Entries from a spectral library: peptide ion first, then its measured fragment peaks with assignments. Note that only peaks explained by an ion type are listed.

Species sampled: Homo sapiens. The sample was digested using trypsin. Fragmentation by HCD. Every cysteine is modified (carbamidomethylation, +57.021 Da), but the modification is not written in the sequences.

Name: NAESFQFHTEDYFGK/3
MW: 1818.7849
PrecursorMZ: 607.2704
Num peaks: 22
110.072 16 Imm-H
120.081 68 Imm-F
129.103 100 y_1-H2O
130.087 17 y_1-NH3
136.076 34 Imm-Y
147.113 33 y_1
158.093 64 a_2
169.061 27 b_2-NH3
186.088 39 b_2
186.125 8 y_2-H2O
204.135 17 y_2
249.124 33 y_4-NH3++
298.105 7 b_3-NH3
351.203 9 y_3
483.182 8 HTED internal
514.267 41 y_4
627.286 8 y_10-H2O++
753.335 12 y_12++
758.331 11 y_6
859.388 35 y_7
996.448 13 y_8
1143.512 14 y_9
Reliability: 99%

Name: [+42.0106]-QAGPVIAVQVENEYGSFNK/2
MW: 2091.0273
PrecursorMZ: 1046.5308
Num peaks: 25
120.082 6 Imm-F
129.103 18 y_1-H2O
136.076 6 Imm-Y
244.130 6 y_2-NH3
261.157 26 y_2
381.252 6 PVIA internal
408.224 34 y_3
495.260 21 b_5
552.276 47 y_5
715.334 38 y_6
760.448 18 b_8-H2O
844.390 9 y_7
958.433 27 y_8
1038.006 9 parent-NH3++
1087.468 43 y_9
1186.538 26 y_10
1297.577 25 y_11-NH3
1314.593 55 y_11
1413.665 57 y_12
1467.671 7 y_13-NH3
1484.703 78 y_13
1485.706 100 y_13 iso1
1597.786 23 b_15
1598.792 38 b_15 iso1
1850.922 19 y_17
Reliability: 90%

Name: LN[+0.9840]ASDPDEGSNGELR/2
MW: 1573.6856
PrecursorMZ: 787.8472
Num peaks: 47
159.076 4 AS internal
175.118 4 y_1
185.091 1 DP-CO internal
187.071 5 N[+0.9840]A internal
201.123 8 a_2
213.087 4 DP internal
229.118 39 b_2
256.092 8 N[+0.9840]AS-H2O internal
272.159 1 a_3
274.103 9 N[+0.9840]AS internal
288.202 9 y_2
300.154 18 b_3
328.113 1 DPD internal
342.128 3 PDE internal
359.191 2 a_4
369.176 4 b_4-H2O
387.187 4 b_4
389.129 8 N[+0.9840]ASD internal
417.243 1 y_3
474.270 4 y_4
484.202 11 b_5-H2O
502.213 17 b_5
528.241 4 y_10-H2O++
537.245 34 y_10++
585.751 1 y_11-H2O++
588.308 5 y_5
594.758 5 y_11++
638.281 1 y_12++
665.284 1 y_13-NH3++
673.796 2 y_13++
675.340 5 y_6
714.293 1 b_7
732.361 26 y_7
778.842 2 parent-H2O++
779.342 4 parent-NH3++
843.393 3 y_8-H2O
844.371 1 y_8-NH3
861.403 18 y_8
976.432 10 y_9
1055.472 2 y_10-H2O
1056.464 5 y_10-NH3
1073.482 100 y_10
1188.508 15 y_11
1275.544 9 y_12
1346.585 4 y_13
1461.604 1 y_14
1462.609 1 y_14 iso1
Reliability: 99%